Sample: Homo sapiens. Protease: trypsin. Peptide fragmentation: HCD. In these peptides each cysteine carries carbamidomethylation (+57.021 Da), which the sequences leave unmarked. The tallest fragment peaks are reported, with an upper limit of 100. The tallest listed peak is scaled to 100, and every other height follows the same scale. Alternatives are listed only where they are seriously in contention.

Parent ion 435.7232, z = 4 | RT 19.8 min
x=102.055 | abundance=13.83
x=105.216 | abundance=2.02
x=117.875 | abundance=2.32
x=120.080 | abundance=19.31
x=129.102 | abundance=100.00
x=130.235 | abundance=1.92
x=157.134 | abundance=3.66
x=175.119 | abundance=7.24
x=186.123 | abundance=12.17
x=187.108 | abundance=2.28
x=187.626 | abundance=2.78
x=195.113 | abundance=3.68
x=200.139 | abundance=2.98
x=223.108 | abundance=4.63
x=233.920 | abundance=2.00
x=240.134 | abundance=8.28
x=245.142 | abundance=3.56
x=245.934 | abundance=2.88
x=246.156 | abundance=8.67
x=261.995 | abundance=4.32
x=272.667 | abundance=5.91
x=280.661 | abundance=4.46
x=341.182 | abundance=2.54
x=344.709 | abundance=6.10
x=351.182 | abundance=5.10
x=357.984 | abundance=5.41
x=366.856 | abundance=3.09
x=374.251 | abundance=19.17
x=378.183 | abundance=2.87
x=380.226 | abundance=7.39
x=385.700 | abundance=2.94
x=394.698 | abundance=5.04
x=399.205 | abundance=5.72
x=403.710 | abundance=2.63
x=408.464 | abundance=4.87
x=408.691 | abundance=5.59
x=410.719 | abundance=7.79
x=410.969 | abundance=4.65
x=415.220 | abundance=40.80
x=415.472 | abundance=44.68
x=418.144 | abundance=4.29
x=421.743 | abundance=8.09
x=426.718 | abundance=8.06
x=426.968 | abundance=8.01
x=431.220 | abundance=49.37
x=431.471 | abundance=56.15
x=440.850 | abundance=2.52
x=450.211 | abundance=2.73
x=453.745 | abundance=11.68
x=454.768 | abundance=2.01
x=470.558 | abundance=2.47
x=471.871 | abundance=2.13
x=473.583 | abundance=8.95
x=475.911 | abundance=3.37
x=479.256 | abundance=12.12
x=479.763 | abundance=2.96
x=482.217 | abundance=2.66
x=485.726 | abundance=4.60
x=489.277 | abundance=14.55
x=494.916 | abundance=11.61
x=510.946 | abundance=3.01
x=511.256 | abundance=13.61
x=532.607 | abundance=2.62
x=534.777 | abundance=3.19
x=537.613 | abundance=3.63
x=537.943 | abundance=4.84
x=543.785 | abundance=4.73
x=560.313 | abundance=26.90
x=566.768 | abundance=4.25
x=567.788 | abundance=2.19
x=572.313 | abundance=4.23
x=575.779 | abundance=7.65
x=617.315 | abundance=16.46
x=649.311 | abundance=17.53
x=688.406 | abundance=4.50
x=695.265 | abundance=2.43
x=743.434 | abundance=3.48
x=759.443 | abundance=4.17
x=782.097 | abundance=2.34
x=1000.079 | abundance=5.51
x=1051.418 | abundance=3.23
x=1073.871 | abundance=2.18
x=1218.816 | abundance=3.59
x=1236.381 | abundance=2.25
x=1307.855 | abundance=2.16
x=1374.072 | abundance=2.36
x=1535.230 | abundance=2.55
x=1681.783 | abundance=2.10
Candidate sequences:
1. EKGKFEDM(+15.99)AKADKAR (99%)
Modifications: oxidation on M8
Error: -2.0 ppm
Matched intensity: 52%
From protein: High mobility group protein B1 (HMGB1, P09429)
Species: Homo sapiens
Residues whose order the peaks leave open: none
Peak labels: 175.119 y1 +R | 246.156 y2 +A | 374.251 y3 +K | 187.626 y3 2+ | 489.277 y4 +D | 245.142 y4 2+ | 560.313 y5 +A | 280.661 y5 2+ | 688.406 y6 +K | 344.709 y6 2+ | 759.443 y7 +A | 380.226 y7 2+ | 453.745 y8 2+ +M(+15.99) | 511.256 y9 2+ +D | 575.779 y10 2+ +E | 649.311 y11 2+ +F | 475.911 y12 3+ +K | 494.916 y13 3+ +G | 537.613 y14 3+ +K | 421.743 y8-CH4SO 2+ | 479.256 y9-CH4SO 2+ | 566.768 y10-H2O 2+ | 617.315 y11-CH4SO 2+ | 240.134 b2-H2O | 572.313 b5-H2O | 351.182 b6-H2O 2+ | 408.691 b7-H2O 2+ | 482.217 b8-H2O 2+ | 102.055 a1 | 431.220 prec-H2O 4+ | 431.471 prec-NH3 4+ | 186.123 internal KG | 200.139 internal AK | 120.080 imm F | 537.943 y14 3+ M+1